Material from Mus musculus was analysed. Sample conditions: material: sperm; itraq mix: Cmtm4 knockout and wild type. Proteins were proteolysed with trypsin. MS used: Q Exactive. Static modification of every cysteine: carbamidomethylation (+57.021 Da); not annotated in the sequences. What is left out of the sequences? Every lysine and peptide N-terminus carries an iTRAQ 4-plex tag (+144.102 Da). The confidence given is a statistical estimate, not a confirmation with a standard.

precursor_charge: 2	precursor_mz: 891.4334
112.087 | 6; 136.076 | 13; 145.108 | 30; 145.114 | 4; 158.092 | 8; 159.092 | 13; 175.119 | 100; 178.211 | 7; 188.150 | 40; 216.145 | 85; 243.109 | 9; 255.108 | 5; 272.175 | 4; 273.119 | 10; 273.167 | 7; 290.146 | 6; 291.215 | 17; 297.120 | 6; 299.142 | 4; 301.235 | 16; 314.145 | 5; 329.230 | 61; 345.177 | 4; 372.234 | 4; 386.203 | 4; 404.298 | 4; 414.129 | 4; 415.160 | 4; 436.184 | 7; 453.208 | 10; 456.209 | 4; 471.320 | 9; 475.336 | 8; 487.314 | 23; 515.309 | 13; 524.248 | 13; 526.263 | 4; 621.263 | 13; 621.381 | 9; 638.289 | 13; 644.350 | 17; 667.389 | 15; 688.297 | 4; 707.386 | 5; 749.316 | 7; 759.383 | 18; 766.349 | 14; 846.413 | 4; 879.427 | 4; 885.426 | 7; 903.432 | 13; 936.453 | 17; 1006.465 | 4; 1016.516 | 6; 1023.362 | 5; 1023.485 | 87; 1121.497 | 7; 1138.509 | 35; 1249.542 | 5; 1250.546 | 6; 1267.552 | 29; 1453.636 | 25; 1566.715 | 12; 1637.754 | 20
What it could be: {"ALWEDSGIQNAYDR": "99%"}
PTMs: only the fixed ones
Chemical formula: C75[13C]3H116N21[15N]O26
Calculated mass: 1780.8502 Da
Matched intensity: 83%
Cleavages seen: 13 of 13
Species: Mus musculus
Measured neutral mass: 1780.852 Da
Peak assignments: imm R-NH3 at 112.087; imm Y at 136.076; tag ion at 145.108; y(1)-NH3 at 158.092; imm W at 159.092; y(1) at 175.119; a(1) at 188.150; b(1) at 216.145; internal-QN at 243.109; y(2)-NH3 at 273.119; y(2) at 290.146; a(2) at 301.235; internal-QNA at 314.145; b(2) at 329.230; internal-SGIQ at 386.203; y(3)-NH3 at 436.184; y(3) at 453.208; a(3) at 487.314; b(3) at 515.309; y(4) at 524.248; y(5)-NH3 at 621.263; y(5) at 638.289; b(4) at 644.350; y(6)-NH3 at 749.316; b(5) at 759.383; y(6) at 766.349; b(6) at 846.413; y(7) at 879.427; b(7)-H2O at 885.426; b(7) at 903.432; y(8) at 936.453; y(9)-NH3 at 1006.465; b(8) at 1016.516; y(9) at 1023.485; y(10) at 1138.509; y(11)-H2O at 1249.542; y(11)-H2O iso1 at 1250.546; y(11) at 1267.552; y(12) at 1453.636; y(13) at 1566.715